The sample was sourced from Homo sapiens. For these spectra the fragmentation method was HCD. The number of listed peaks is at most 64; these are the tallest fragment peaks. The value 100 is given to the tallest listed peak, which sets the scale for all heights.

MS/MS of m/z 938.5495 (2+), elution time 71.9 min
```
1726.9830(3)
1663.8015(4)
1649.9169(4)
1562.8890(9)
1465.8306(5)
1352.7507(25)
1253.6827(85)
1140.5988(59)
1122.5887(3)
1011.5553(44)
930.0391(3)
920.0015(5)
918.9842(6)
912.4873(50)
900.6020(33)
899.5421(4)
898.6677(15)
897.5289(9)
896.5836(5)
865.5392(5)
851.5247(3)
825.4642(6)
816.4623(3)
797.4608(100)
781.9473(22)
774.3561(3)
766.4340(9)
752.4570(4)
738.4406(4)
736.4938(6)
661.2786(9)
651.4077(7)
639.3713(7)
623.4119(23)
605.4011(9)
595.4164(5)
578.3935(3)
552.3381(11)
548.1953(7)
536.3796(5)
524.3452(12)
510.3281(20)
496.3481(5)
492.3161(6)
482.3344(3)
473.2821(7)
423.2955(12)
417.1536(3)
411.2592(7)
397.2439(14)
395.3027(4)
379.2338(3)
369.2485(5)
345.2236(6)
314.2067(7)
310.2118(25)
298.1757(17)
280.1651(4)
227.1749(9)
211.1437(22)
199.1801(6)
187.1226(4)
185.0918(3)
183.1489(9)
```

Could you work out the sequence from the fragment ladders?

The precursor's neutral mass is 1875.084 Da, given m/z 938.5495 and charge 2+.

The y series goes from the C-terminus, and its starting value is water plus a proton (19.018):
y? 345.2236: +326.2058 = residues not identified by this step
y? 473.2821: +128.0585 = Q
y? 797.4608: +324.1787 = residues not identified by this step
y? 912.4873: +115.0265 = D
y? 1011.5553: +99.0680 = V
y? 1140.5988: +129.0435 = E
y? 1253.6827: +113.0839 = L/I
y? 1352.7507: +99.0680 = V
y? 1465.8306: +113.0799 = L/I
y? 1562.8890: +97.0584 = P
y? 1649.9169: +87.0279 = S
Subtract the last y ion from the whole peptide (MH+): 226.17 = tentatively L/I + L/I

The b series goes from the N-terminus, and its starting value is a proton (1.007):
b2 227.1749: +226.1676 = tentatively L/I + L/I
b3 314.2067: +87.0318 = S
b4 411.2592: +97.0525 = P
b5 524.3452: +113.0860 = L/I
b6 623.4119: +99.0667 = V
b7 736.4938: +113.0819 = L/I
b8 865.5392: +129.0454 = E

What the steps support is <gap 226.1676>SPLVLEVD<gap 324.1787>Q<gap 326.2058>; they leave the rest open. Read L as L or I.

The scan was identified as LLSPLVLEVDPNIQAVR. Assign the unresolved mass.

226.1676 Da is LL, whose residues add up to 226.168.
324.1787 Da is PNI, whose residues add up to 324.180.
326.2058 Da is AVR, whose residues add up to 326.207.
Its calculated mass is 1875.083 Da, and the precursor gives 1875.084.

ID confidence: confident, 99%
Fragment annotation: 183.1489 (internal PL-CO), 185.0918 (internal SP), 199.1801 (a2), 211.1437 (internal PL), 227.1749 (b2), 280.1651 (internal LSP-H2O), 298.1757 (internal LSP), 310.2118 (internal PLV), 314.2067 (b3), 345.2236 (y3), 397.2439 (internal SPLV), 411.2592 (b4), 423.2955 (internal PLVL), 473.2821 (y4), 496.3481 (a5), 524.3452 (b5), 552.3381 (internal PLVLE), 595.4164 (a6), 605.4011 (b6-H2O), 623.4119 (b6), 651.4077 (internal PLVLEV), 736.4938 (b7), 781.9473 (y14(2+)), 797.4608 (y7), 816.4623 (y15-H2O(2+)), 825.4642 (y15(2+)), 865.5392 (b8), 912.4873 (y8), 930.0391 (parent-NH3(2+)), 1011.5553 (y9), 1122.5887 (y10-H2O), 1140.5988 (y10), 1253.6827 (y11), 1352.7507 (y12), 1465.8306 (y13), 1562.8890 (y14), 1649.9169 (y15)